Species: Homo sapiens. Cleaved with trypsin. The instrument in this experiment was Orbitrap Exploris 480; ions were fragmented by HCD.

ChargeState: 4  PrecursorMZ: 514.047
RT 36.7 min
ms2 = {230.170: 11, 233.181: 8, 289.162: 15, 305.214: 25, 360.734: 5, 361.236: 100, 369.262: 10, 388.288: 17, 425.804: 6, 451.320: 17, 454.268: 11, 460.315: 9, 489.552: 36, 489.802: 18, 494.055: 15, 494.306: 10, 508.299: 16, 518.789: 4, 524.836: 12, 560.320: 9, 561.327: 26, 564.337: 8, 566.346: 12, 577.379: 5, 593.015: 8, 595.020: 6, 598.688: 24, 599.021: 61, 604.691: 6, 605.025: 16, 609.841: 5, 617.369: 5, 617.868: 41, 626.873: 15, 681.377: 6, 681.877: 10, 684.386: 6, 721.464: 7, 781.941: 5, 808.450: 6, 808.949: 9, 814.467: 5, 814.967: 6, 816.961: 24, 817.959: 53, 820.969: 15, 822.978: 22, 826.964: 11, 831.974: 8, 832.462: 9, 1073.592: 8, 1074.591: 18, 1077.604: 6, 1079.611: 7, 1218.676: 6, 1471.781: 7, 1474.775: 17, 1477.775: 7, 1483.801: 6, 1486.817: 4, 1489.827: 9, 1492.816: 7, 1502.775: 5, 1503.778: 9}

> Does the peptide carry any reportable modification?
Yes. On the peptide: a TMTpro tag on the N-terminus, a TMTpro tag on K1, phosphorylation on S3 and a TMTpro tag on K9.

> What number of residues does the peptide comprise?
It contains 9 residues.

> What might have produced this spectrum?
(tmtpro)-K(tmtpro)LS(ph)EADNRK(tmtpro) (almost certain)

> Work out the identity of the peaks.
361.24 y3++ | 617.87 b6-H3PO4++ | 489.55 prec-H3PO4++++ | 305.21 intact tag | 489.80 prec-H3PO4++++ isotope | 451.32 y1+ | 524.84 b4-H3PO4++ | 454.27 y5++ | 369.26 b1++ | 460.32 b3-H3PO4++ | 721.46 y3+ | 1218.68 y8-H3PO4+ | 425.80 b2++ | 609.84 y8-H3PO4++ | 518.79 y6++